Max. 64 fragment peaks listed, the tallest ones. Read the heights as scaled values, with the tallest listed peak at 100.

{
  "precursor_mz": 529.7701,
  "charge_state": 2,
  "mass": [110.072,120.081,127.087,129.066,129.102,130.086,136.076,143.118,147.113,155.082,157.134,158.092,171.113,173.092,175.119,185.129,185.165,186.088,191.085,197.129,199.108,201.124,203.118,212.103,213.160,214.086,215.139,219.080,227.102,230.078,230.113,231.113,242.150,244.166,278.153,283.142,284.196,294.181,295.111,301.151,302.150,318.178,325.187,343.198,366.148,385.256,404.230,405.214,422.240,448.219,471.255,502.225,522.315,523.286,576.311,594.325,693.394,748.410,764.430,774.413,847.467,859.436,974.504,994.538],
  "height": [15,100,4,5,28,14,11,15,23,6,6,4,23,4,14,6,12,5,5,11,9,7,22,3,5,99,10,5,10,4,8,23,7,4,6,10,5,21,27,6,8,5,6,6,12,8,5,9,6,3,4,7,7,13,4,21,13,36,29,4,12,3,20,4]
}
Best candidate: FM[+15.9949]AVATQFK, confident
Calculated monoisotopic mass: 1057.5267 Da | Error: -0.9 ppm | Intensity explained: 47% | Cleavages seen: 7 of 8
Peak annotations:
| m/z | ion |
|---|---|
| 147.113 | y1 |
| 294.181 | y2 |
| 422.240 | y3 |
| 523.286 | y4 |
| 594.325 | y5 |
| 693.394 | y6 |
| 764.430 | y7 |
| 295.111 | b2 |
| 366.148 | b3 |
| 129.102 | y1-H2O |
| 130.086 | y1-NH3 |
| 404.230 | y3-H2O |
| 405.214 | y3-NH3 |
| 576.311 | y5-H2O |
| 847.467 | y8-CH4SO |
| 231.113 | b2-CH4SO |
| 302.150 | b3-CH4SO |
| 242.150 | int AVA |
| 283.142 | int ATQ-H2O |
| 301.151 | int ATQ |
| 343.198 | int AVAT |
| 448.219 | int ATQF |
| 120.081 | immonium F |

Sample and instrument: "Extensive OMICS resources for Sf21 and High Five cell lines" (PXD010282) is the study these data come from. The study's record names Spodoptera frugiperda and Trichoplusia ni. Sample details: strain: Sf21; material: cells; extract: tryptic peptides, high pH reversed-phase prefractionated; method: MaxQuant Andromeda peak list, HCD FTMS. Proteins were cut into peptides with trypsin. Where isotope peaks gave a fragment's charge, it was converted to its singly charged m/z.